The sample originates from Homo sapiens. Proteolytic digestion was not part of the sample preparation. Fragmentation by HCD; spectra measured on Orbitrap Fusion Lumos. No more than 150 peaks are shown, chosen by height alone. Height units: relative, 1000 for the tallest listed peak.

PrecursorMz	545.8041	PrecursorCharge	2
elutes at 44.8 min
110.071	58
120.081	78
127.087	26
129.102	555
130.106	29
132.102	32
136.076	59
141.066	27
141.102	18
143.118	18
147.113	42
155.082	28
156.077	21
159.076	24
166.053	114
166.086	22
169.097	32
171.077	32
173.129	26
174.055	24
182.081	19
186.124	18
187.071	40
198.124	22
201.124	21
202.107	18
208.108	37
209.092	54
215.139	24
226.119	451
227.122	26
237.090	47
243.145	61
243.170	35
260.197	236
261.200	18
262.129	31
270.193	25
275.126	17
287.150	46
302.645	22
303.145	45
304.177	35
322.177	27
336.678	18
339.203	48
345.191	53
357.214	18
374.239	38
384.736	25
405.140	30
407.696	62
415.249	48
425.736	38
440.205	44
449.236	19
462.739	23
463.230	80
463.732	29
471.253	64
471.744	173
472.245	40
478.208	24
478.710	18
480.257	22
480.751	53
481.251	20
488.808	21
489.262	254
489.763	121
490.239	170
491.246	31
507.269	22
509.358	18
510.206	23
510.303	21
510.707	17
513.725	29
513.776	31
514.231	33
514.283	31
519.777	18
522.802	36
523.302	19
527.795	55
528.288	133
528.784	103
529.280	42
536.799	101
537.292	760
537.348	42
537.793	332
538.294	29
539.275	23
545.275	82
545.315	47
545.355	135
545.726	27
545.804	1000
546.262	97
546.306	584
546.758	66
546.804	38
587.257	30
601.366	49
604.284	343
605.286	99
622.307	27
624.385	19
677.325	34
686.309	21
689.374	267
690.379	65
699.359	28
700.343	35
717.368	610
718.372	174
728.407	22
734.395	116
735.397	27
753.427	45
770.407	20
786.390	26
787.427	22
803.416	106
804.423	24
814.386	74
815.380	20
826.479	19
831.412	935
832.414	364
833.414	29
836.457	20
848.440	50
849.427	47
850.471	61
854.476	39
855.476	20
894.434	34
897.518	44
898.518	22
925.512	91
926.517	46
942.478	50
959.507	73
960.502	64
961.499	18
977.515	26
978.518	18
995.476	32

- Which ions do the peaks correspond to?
  imm(F) at 120.081, y1 at 132.102, internal AD-CO at 159.076, internal AD at 187.071, internal NK at 243.145, y2-NH3 at 243.170, y2 at 260.197, y2 isotope at 261.200, b2-NH3 at 287.150, b5 2+ at 302.645, b2 at 304.177, y3-NH3 at 357.214, y3 at 374.239, b7-NH3 2+ at 407.696, b8-H2O 2+ at 471.253, b8-NH3 2+ at 471.744, b8-NH3 2+ isotope at 472.245, b8 2+ at 480.257, b4 at 490.239, b4 isotope at 491.246, precursor-H2O 2+ at 536.799, precursor-NH3 2+ at 537.292, precursor-NH3 2+ isotope at 537.793, precursor-NH3 2+ 2nd isotope at 538.294, precursor 2+ at 545.804, precursor 2+ isotope at 546.306, precursor 2+ 2nd isotope at 546.804, b5-NH3 at 587.257, y5 at 601.366, b5 at 604.284, b5 isotope at 605.286, a6 at 689.374, a6 isotope at 690.379, b6-H2O at 699.359, b6-NH3 at 700.343, b6 at 717.368, b6 isotope at 718.372, y7-NH3 at 770.407, y7 at 787.427, a7 at 803.416, a7 isotope at 804.423, b7-NH3 at 814.386, b7 at 831.412, b7 isotope at 832.414, b7 2nd isotope at 833.414, b8-NH3 at 942.478, b8 at 959.507, b8 isotope at 960.502, b8 2nd isotope at 961.499

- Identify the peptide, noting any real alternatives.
  FRADNLNKL - high

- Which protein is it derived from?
  Serine--tRNA ligase, cytoplasmic (SARS1, P49591), residues 48 to 56.

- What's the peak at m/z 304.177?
  Ion b2 is the peak at m/z 304.177: the first 2 residues (FR), charge 1+.